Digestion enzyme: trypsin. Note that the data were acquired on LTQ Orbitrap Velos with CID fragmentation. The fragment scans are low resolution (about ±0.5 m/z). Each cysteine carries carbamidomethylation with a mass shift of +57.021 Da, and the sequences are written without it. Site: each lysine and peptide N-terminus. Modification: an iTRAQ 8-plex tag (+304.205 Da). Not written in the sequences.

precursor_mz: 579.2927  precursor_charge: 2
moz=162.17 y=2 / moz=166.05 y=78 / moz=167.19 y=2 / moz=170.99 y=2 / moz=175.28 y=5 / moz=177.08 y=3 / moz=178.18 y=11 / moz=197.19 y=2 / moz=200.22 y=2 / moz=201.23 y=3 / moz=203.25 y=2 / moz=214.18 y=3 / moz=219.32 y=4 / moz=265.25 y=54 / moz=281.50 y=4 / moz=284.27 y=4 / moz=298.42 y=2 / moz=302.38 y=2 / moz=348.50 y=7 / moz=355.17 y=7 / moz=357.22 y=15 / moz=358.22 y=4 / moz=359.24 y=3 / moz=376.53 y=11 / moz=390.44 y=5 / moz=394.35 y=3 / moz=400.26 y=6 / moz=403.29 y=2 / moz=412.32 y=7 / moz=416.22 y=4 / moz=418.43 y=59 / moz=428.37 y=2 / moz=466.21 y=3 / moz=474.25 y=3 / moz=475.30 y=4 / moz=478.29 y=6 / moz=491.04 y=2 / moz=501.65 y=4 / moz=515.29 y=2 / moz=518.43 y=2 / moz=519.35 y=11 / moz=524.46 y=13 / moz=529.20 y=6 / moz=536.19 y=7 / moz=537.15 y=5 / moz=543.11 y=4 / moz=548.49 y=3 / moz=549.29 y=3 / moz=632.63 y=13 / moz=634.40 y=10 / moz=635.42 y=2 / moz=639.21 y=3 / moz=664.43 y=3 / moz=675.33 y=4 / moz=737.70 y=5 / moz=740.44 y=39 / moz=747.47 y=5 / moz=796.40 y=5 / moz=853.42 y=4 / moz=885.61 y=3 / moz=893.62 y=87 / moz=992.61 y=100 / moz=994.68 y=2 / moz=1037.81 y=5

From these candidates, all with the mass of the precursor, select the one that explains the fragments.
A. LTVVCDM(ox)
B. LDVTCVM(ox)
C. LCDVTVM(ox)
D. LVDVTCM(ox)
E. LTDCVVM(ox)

LTDCVVM(ox), choice E.

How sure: very likely
Assignments: b6+ at 992.61, b5+ at 893.62, y1+ at 166.05, b1+ at 418.43, y2+ at 265.25, y6+ at 740.44, y4+ at 524.46, b2+ at 519.35, b3+ at 634.40, a1+ at 390.44, b3+ isotope at 635.42